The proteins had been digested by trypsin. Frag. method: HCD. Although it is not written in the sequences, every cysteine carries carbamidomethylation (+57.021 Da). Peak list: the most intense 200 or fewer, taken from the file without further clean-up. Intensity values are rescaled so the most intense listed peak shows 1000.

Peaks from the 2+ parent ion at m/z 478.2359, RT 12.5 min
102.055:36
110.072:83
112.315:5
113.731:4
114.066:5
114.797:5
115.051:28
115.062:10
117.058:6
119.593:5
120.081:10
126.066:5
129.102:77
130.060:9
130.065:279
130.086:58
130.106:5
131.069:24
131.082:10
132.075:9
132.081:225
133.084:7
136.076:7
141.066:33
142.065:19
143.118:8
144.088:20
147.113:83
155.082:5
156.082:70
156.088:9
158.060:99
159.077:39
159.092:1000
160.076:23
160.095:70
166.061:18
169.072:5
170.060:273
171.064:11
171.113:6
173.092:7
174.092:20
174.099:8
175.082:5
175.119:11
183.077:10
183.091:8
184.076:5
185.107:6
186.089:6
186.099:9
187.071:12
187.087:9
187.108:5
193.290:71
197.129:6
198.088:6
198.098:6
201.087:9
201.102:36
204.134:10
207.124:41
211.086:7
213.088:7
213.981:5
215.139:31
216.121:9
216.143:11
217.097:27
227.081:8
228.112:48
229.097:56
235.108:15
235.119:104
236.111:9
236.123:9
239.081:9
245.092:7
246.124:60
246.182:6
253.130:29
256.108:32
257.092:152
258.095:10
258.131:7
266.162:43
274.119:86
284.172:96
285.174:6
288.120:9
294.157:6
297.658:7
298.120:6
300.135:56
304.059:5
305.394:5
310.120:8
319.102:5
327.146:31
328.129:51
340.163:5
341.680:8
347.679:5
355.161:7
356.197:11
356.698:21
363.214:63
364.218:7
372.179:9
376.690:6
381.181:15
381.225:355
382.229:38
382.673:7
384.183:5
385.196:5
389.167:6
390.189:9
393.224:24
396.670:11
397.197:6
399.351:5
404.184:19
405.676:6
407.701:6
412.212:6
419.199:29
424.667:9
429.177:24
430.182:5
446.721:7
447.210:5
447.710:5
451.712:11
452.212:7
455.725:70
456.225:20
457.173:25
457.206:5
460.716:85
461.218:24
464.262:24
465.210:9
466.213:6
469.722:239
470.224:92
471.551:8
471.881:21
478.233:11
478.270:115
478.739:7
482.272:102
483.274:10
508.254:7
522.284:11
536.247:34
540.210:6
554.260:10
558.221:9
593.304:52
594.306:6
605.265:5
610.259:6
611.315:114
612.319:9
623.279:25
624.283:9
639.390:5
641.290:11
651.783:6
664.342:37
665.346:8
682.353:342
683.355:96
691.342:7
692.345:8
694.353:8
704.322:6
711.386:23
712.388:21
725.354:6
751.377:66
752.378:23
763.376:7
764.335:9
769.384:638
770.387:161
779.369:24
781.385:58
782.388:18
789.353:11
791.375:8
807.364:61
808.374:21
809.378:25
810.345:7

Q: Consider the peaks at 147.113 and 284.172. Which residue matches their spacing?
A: It works out to 137.059, which fits histidine (H) (residue mass 137.059).

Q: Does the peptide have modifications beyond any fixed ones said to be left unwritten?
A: No, nothing to report.

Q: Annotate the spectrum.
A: y1 = 147.113; y2 = 284.172; y3 = 381.225; y4 = 482.272; y5 = 611.315; y6 = 682.353; y6(2+) = 341.680; y7 = 769.384; y7(2+) = 385.196; b2 = 274.119; y1-18 = 129.102; y1-17 = 130.086; y2-18 = 266.162; y3-18 = 363.214; y4-18 = 464.262; y5-18 = 593.304; y6-18 = 664.342; y7-18 = 751.377; b2-18 = 256.108; b3-18 = 327.146; a2 = 246.124; precursor-17(2+) = 469.722; precursor(2+) = 478.233; internal SA-28 = 131.082; internal SA-18 = 141.066; internal SA = 159.077; internal AE-28 = 173.092; internal AE-18 = 183.077; internal AE = 201.087; internal PH-28 = 207.124; internal PH = 235.119; internal SAE = 288.120; internal SAET = 389.167; internal ETPH = 465.210; immonium E = 102.055; immonium H = 110.072; immonium W = 159.092; immonium W M+1 = 160.095; internal PH M+1 = 236.123; y2 M+1 = 285.174; y3-18 M+1 = 364.218; y3 M+1 = 382.229; internal ETPH M+1 = 466.213; precursor-17(2+) M+1 = 470.224; precursor(2+) M+1 = 478.739; y4 M+1 = 483.274; y5-18 M+1 = 594.306; y5 M+1 = 612.319; y6-18 M+1 = 665.346; y6 M+1 = 683.355; y7-18 M+1 = 752.378; y7 M+1 = 770.387

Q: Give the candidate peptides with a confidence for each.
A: WSAETPHK
Estimated confidence: 99%

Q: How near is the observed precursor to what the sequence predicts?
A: The m/z should be 478.2352 in theory, so the error is +1.4 ppm.

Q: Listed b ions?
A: b2.

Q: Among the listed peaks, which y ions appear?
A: y1, y2, y3, y4, y5, y6 and y7.

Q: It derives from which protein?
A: Putative macrophage stimulating 1-like protein (MST1L, Q2TV78), residues 378 to 385; it is shared, with other genes numbering 1.